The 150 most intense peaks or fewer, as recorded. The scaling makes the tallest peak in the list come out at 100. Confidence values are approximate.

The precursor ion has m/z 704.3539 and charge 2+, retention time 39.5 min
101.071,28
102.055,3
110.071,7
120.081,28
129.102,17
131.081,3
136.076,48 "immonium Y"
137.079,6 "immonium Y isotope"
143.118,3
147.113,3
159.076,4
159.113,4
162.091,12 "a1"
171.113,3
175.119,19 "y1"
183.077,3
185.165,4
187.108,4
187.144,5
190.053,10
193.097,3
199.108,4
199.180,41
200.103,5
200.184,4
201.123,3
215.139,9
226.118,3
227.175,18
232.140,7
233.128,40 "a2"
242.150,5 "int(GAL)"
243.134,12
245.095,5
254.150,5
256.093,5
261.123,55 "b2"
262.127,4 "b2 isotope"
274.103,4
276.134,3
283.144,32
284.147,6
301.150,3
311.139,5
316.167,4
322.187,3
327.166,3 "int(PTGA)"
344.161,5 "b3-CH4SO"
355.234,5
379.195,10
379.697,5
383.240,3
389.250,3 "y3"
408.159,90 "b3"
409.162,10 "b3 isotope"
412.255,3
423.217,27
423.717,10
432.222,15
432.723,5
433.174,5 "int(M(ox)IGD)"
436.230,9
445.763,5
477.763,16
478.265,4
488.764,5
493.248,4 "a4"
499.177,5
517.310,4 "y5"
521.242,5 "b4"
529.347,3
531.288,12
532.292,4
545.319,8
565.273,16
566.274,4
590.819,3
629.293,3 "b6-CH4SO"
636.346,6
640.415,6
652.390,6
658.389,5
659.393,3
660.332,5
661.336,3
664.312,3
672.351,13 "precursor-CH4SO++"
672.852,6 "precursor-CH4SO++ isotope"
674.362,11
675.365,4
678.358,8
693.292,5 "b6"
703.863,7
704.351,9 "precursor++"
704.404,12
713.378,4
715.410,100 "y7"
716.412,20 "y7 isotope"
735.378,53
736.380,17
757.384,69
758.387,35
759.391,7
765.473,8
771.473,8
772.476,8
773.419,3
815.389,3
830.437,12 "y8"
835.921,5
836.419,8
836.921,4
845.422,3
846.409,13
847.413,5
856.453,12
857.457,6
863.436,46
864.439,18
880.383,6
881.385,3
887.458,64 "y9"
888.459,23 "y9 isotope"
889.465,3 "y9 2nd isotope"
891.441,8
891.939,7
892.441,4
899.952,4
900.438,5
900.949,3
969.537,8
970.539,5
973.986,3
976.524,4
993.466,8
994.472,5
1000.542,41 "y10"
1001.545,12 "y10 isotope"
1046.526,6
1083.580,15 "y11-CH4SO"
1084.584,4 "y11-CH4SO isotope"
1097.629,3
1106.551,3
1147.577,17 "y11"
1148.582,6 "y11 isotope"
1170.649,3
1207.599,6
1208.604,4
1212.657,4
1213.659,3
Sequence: (+26)-YAM(ox)IGDPTGALTR
Confidence: good, 85%
Modified residues: an acetaldehyde adduct on the N-terminus and oxidation on M3
Matched intensity: 40%
Cleavages seen: 8 of 12
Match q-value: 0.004
Order not shown by the fragments: Y1-A2, P7-T8, G9-A10, L11-T12

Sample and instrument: The peptides come from proteins digested with trypsin. Instrument: Orbitrap Exploris 480, HCD.